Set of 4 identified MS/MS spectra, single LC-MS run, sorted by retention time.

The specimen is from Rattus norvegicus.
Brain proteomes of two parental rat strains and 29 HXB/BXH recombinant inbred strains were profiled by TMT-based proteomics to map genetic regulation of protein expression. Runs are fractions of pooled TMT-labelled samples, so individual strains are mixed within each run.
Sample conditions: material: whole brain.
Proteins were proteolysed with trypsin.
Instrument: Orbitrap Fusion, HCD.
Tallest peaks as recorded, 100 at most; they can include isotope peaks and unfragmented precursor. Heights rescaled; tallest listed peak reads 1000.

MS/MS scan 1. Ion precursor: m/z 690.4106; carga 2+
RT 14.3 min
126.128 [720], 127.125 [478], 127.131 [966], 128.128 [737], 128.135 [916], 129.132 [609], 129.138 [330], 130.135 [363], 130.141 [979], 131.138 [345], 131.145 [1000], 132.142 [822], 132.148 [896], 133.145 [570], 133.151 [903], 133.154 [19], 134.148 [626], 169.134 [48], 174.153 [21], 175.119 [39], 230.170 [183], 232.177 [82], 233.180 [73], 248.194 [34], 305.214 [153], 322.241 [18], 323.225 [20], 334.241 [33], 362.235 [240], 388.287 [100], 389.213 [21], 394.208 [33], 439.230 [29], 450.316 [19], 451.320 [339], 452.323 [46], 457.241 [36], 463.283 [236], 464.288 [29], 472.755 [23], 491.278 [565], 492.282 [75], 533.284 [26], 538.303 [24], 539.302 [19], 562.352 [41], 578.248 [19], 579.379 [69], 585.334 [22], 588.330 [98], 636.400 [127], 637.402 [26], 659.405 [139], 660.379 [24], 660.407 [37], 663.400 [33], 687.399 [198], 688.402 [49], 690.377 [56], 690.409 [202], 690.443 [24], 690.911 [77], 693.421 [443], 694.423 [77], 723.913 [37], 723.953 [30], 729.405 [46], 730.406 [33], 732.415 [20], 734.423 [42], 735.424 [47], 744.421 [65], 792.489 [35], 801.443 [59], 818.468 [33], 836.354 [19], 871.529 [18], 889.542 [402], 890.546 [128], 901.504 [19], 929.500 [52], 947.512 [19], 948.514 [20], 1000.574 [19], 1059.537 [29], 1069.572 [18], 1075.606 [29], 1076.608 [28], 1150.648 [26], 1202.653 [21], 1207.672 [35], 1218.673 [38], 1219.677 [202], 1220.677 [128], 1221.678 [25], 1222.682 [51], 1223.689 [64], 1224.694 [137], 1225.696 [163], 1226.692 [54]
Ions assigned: 451.320 (y1+) | 579.379 (y2+) | 636.400 (y3+) | 693.421 (y4+) | 792.489 (y5+) | 889.542 (y6+) | 362.235 (b1+) | 491.278 (b2+) | 588.330 (b3+) | 687.399 (b4+) | 744.421 (b5+) | 801.443 (b6+) | 929.500 (b7+) | 562.352 (y2-NH3+) | 1000.574 (y7-H2O+) | 334.241 (a1+) | 463.283 (a2+) | 659.405 (a4+) | 901.504 (a7+) | 690.409 (precursor++) | 439.230 (int. PVGGQ) | 305.214 (whole tag) | 126.128 (tag reporter) | 127.125 (tag reporter) | 127.131 (tag reporter) | 128.128 (tag reporter) | 128.135 (tag reporter) | 129.132 (tag reporter) | 129.138 (tag reporter) | 130.135 (tag reporter) | 130.141 (tag reporter) | 131.138 (tag reporter) | 131.145 (tag reporter) | 132.142 (tag reporter) | 132.148 (tag reporter) | 133.145 (tag reporter) | 133.151 (tag reporter) | 133.154 (tag reporter) | 134.148 (tag reporter) | 452.323 (y1+ iso1) | 464.288 (a2+ iso1) | 492.282 (b2+ iso1) | 637.402 (y3+ iso1) | 660.407 (a4+ iso1) | 688.402 (b4+ iso1) | 690.911 (precursor++ iso1) | 694.423 (y4+ iso1) | 890.546 (y6+ iso1)
Possible identities:
* [TMTpro]-GEPVGGQK[TMTpro] (prob. 0.99)
Explained intensity: 86%

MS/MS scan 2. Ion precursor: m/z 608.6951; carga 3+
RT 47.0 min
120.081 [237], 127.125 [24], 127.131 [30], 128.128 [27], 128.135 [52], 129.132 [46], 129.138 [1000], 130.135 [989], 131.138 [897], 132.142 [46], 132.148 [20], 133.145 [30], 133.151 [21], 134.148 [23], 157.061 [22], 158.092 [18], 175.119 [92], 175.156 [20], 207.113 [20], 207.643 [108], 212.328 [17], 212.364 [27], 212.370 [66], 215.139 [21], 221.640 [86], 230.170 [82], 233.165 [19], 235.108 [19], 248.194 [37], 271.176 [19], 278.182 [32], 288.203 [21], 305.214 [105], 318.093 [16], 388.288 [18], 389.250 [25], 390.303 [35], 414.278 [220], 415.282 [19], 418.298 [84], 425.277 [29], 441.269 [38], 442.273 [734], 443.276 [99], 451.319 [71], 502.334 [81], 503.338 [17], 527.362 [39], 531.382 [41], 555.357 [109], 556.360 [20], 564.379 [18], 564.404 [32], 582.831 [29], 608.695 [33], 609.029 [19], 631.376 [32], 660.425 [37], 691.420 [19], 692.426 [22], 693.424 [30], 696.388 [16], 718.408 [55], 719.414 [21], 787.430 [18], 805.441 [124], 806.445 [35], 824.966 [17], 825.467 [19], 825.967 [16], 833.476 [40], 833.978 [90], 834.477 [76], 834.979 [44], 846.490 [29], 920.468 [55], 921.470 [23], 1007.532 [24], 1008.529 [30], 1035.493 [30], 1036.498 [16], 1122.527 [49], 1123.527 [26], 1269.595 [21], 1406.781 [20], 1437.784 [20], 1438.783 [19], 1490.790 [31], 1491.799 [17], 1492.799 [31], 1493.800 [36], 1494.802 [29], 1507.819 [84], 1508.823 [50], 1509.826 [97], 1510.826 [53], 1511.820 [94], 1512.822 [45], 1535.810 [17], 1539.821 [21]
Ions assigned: 451.319 (y1+) | 564.404 (y2+) | 425.277 (y4++) | 582.831 (y7++) | 1406.781 (y9+) | 418.298 (b1+) | 531.382 (b2+) | 660.425 (b3+) | 846.490 (b5+) | 390.303 (a1+) | 608.695 (precursor+++) | 305.214 (whole tag) | 127.125 (tag reporter) | 127.131 (tag reporter) | 128.128 (tag reporter) | 128.135 (tag reporter) | 129.132 (tag reporter) | 129.138 (tag reporter) | 130.135 (tag reporter) | 131.138 (tag reporter) | 132.142 (tag reporter) | 132.148 (tag reporter) | 133.145 (tag reporter) | 133.151 (tag reporter) | 134.148 (tag reporter) | 609.029 (precursor+++ iso1)
Possible identities:
* [TMTpro]-LLEGEEERLK[TMTpro] (prob. 0.90)
Explained intensity: 48%
Probably mixed in: [TMTpro]-HIFSDDSSELTIR (3+), giving 175.119 (y1+) | 288.203 (y2+) | 389.250 (y3+) | 502.334 (y4+) | 555.357 (b2+) | 631.376 (y5+) | 718.408 (y6+) | 805.441 (y7+) | 920.468 (y8+) | 1035.493 (y9+) | 1122.527 (y10+) | 1269.595 (y11+)

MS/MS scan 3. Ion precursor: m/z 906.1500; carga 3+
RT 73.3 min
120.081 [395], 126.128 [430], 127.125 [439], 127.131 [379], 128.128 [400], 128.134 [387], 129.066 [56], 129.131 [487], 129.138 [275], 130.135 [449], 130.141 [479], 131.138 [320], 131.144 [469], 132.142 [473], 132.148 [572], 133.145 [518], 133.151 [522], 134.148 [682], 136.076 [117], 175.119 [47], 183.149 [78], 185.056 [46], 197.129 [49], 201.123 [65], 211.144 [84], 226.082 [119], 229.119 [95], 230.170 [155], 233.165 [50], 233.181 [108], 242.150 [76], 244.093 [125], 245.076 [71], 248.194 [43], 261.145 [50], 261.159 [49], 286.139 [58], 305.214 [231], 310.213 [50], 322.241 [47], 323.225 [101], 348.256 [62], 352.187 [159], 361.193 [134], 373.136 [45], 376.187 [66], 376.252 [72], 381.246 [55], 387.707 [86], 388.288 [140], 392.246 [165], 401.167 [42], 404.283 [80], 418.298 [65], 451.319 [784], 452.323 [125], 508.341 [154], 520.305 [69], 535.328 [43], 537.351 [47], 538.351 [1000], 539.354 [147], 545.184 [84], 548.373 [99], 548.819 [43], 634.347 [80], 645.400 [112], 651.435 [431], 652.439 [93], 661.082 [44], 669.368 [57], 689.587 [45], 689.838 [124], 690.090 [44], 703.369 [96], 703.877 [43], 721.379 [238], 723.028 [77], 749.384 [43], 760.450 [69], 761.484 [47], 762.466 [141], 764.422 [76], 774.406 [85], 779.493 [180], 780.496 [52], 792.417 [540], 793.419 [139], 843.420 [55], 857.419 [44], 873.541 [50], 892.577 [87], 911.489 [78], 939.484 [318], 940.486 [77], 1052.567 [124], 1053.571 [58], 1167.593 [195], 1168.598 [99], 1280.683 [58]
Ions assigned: 451.319 (y1+) | 538.351 (y2+) | 651.435 (y3+) | 779.493 (y4+) | 892.577 (y5+) | 392.246 (b1+) | 520.305 (b2+) | 634.347 (b3+) | 721.379 (b4+) | 792.417 (b5+) | 939.484 (b6+) | 1052.567 (b7+) | 1167.593 (b8+) | 1280.683 (b9+) | 761.484 (y4-H2O+) | 762.466 (y4-NH3+) | 381.246 (y4-H2O++) | 703.369 (b4-H2O+) | 774.406 (b5-H2O+) | 764.422 (a5+) | 911.489 (a6+) | 201.123 (int. LS) | 226.082 (int. EN-H2O) | 229.119 (int. LD) | 233.165 (int. FL-CO) | 242.150 (int. IQ) | 244.093 (int. EN) | 245.076 (int. DE) | 261.159 (int. FL) | 286.139 (int. DLG) | 373.136 (int. ENE) | 376.187 (int. FLD) | 401.167 (int. DLGD) | 120.081 (immonium F) | 305.214 (whole tag) | 126.128 (tag reporter) | 127.125 (tag reporter) | 127.131 (tag reporter) | 128.128 (tag reporter) | 128.134 (tag reporter) | 129.131 (tag reporter) | 129.138 (tag reporter) | 130.135 (tag reporter) | 130.141 (tag reporter) | 131.138 (tag reporter) | 131.144 (tag reporter) | 132.142 (tag reporter) | 132.148 (tag reporter) | 133.145 (tag reporter) | 133.151 (tag reporter) | 134.148 (tag reporter) | 452.323 (y1+ iso1) | 539.354 (y2+ iso1) | 652.439 (y3+ iso1) | 780.496 (y4+ iso1) | 793.419 (b5+ iso1) | 940.486 (b6+ iso1) | 1053.571 (b7+ iso1) | 1168.598 (b8+ iso1)
Possible identities:
* [TMTpro]-SQNSAFLDLGDENEIQLSK[TMTpro] (prob. 0.99)
Explained intensity: 82%

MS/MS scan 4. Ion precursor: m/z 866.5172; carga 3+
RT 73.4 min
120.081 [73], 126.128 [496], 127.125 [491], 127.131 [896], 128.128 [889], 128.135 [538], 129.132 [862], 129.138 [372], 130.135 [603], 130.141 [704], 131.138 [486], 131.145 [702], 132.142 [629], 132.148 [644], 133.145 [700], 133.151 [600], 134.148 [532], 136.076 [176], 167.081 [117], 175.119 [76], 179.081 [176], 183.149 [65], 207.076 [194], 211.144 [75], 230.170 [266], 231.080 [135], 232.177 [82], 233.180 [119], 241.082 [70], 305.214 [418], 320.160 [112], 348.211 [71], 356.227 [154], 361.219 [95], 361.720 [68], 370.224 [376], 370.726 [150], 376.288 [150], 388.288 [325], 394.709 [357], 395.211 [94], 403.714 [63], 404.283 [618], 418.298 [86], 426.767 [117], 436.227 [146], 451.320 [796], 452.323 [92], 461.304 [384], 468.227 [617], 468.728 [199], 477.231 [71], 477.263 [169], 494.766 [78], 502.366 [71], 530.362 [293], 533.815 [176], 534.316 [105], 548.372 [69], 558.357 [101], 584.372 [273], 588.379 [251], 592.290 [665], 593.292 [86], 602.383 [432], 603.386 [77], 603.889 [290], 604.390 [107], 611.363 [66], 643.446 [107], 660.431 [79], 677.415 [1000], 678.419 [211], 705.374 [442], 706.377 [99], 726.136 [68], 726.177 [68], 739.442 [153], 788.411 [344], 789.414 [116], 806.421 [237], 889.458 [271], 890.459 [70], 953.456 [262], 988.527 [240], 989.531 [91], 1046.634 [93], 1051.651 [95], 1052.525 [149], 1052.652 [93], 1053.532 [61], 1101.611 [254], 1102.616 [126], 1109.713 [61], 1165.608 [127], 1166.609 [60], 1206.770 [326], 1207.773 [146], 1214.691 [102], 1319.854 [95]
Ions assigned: 451.320 (y1+) | 677.415 (y3+) | 1109.713 (y4+) | 1206.770 (y5+) | 603.889 (y5++) | 1319.854 (y6+) | 660.431 (y6++) | 477.263 (b2+) | 592.290 (b3+) | 705.374 (b4+) | 806.421 (b5+) | 953.456 (b6+) | 1052.525 (b7+) | 1165.608 (b8+) | 788.411 (b5-H2O+) | 889.458 (b6-CH4SO+) | 988.527 (b7-CH4SO+) | 1101.611 (b8-CH4SO+) | 1214.691 (b9-CH4SO+) | 643.446 (int. LPK[TMTpro]) | 305.214 (whole tag) | 126.128 (tag reporter) | 127.125 (tag reporter) | 127.131 (tag reporter) | 128.128 (tag reporter) | 128.135 (tag reporter) | 129.132 (tag reporter) | 129.138 (tag reporter) | 130.135 (tag reporter) | 130.141 (tag reporter) | 131.138 (tag reporter) | 131.145 (tag reporter) | 132.142 (tag reporter) | 132.148 (tag reporter) | 133.145 (tag reporter) | 133.151 (tag reporter) | 134.148 (tag reporter) | 452.323 (y1+ iso1) | 593.292 (b3+ iso1) | 604.390 (y5++ iso1) | 678.419 (y3+ iso1) | 706.377 (b4+ iso1) | 789.414 (b5-H2O+ iso1) | 890.459 (b6-CH4SO+ iso1) | 989.531 (b7-CH4SO+ iso1) | 1053.532 (b7+ iso1) | 1102.616 (b8-CH4SO+ iso1) | 1166.609 (b8+ iso1) | 1207.773 (y5+ iso1)
Possible identities:
* [TMTpro]-GDDITM[Oxidation]VLILPK[TMTpro]PEK[TMTpro] (prob. 0.99)
Explained intensity: 68%